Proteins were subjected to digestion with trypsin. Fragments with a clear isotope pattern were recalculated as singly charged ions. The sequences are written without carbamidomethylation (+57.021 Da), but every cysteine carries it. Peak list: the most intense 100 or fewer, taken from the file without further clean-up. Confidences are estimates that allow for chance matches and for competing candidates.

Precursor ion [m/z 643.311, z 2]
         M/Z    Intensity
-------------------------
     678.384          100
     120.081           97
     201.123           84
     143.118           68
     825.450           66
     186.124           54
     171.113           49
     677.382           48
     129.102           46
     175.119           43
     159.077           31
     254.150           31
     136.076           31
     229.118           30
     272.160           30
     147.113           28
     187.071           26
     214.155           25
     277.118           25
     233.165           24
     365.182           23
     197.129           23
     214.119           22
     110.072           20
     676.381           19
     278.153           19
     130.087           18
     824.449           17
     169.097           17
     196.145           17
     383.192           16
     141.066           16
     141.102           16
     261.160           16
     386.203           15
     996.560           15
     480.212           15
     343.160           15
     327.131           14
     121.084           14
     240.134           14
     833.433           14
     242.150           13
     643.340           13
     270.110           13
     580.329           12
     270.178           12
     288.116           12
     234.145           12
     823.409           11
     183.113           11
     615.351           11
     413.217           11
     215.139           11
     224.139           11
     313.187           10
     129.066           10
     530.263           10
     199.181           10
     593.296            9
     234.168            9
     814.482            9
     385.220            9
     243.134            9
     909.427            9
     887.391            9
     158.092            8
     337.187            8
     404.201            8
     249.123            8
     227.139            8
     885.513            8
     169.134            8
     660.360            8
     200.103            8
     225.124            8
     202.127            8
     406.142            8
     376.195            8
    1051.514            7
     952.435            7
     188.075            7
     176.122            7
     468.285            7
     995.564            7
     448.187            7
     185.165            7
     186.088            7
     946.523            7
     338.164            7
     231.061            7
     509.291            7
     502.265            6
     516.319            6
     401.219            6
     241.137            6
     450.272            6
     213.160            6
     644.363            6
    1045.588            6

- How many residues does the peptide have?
  Number of residues: 11.

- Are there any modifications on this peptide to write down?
  Yes. Modification list: oxidation on M6.

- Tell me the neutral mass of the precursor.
  Taking the proton mass 1.00728 off the m/z and then multiplying by 2 gives 1284.607 Da.

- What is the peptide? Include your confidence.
  AVVEFM[Oxidation]ISDMK (99%)

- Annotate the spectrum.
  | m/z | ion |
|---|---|
| 120.08 | F immonium |
| 121.08 | F immonium isotope |
| 129.10 | y1-18 |
| 130.09 | y1-17 |
| 143.12 | a2 |
| 147.11 | y1 |
| 171.11 | b2 |
| 270.18 | b3 |
| 278.15 | y2 |
| 480.21 | y4 |
| 593.30 | y5 |
| 1051.51 | y9-64 |

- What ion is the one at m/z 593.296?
  The peak at m/z 593.296 belongs to y5, i.e. the last 5 residues (ISDMK), charge 1+.